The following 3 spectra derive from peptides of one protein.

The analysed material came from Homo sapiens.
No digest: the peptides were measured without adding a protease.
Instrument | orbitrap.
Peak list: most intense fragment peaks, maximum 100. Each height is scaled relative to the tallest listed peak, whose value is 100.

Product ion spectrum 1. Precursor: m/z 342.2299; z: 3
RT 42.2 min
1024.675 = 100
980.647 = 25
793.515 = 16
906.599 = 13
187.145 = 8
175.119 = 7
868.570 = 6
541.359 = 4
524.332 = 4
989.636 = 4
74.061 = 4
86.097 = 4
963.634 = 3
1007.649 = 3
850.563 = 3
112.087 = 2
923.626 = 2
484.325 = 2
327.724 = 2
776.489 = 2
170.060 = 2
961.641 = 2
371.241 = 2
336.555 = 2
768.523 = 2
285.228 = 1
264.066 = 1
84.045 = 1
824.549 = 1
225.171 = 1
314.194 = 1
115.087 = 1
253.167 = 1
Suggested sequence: TIRIPIRR (confidence 99%)
Interpreted peaks: a1 74.061, imm L/I 86.097, imm R-17 112.087, y1 175.119, a2 187.145, y2-17 314.194, y5^2+ 327.724, p-17^3+ 336.555, b3 371.241, b4 484.325, y4-17 524.332, y4 541.359, y6-17 793.515, b7 850.563, y7-17 906.599, y7 923.626, p 1024.675

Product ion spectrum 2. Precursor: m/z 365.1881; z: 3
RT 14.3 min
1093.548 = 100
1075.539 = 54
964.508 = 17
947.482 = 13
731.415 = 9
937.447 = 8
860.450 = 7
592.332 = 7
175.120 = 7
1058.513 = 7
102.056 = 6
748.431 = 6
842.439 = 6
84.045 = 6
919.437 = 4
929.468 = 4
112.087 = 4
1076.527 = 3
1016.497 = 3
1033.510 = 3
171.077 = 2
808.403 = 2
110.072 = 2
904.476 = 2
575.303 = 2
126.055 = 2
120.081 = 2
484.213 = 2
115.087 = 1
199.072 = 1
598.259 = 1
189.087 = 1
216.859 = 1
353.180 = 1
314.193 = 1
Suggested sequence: ESERGGFRR (confidence 99%)
Interpreted peaks: imm E-18 84.045, a1 102.056, imm R-17 112.087, imm F 120.081, y1 175.120, a2 189.087, b2-18 199.072, y2-17 314.193, b4-18 484.213, y5-17 575.303, y5 592.332, b6-18 598.259, y6-17 731.415, y6 748.431, y7-17 860.450, b8 919.437, y8-17 947.482, y8 964.508, p 1093.548

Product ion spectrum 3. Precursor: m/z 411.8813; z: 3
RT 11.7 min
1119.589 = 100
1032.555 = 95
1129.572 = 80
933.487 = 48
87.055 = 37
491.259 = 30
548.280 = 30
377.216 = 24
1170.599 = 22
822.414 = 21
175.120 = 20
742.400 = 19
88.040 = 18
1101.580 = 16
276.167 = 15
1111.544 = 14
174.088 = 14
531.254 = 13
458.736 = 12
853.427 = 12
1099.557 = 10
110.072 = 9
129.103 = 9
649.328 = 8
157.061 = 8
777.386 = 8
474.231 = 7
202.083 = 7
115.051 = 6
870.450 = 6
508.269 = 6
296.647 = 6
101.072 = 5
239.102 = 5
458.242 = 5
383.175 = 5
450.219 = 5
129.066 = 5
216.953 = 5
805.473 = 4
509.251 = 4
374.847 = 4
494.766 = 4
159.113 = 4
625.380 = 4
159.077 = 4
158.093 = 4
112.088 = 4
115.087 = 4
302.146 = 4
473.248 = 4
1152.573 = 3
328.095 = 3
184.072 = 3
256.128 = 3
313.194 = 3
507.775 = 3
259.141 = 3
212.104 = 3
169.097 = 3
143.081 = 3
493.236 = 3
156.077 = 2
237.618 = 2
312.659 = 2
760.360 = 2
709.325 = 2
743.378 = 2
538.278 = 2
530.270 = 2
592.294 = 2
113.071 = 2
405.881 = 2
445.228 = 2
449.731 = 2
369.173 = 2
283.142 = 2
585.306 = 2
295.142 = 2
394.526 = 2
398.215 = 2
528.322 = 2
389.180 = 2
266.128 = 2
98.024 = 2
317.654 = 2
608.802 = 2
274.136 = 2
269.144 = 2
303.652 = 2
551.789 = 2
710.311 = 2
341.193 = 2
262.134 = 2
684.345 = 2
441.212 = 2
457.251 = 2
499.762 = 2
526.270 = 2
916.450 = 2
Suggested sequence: NSVRQTGNTTR (confidence 99%)
Interpreted peaks: a1 87.055, imm Q 101.072, imm R-17 112.088, y1-17 158.093, internal TG 159.077, a2 174.088, y1 175.120, b2-18 184.072, b2 202.083, y4-17^2+ 237.618, y2-17 259.141, y5-17^2+ 266.128, y2 276.167, b3-18 283.142, y3 377.216, p-18^3+ 405.881, b4 457.251, y8-18^2+ 458.242, y8-17^2+ 458.736, y4-18 473.248, y4-17 474.231, y4 491.259, y9-18^2+ 507.775, y9-17^2+ 508.269, b10^2+ 530.270, y5-17 531.254, y5 548.280, y10-17^2+ 551.789, b5 585.306, y6 649.328, b7 743.378, y7-17 760.360, y7 777.386, y8-17 916.450, y8 933.487, y9 1032.555, y10-18 1101.580, y10 1119.589

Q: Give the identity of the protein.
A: E3 ubiquitin-protein ligase RLIM (RLIM, Q9NVW2).

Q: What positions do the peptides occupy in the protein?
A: NSVRQTGNTTR (103-113), ESERGGFRR (357-365), TIRIPIRR (381-388).

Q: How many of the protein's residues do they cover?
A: 28 out of 624 residues (4%).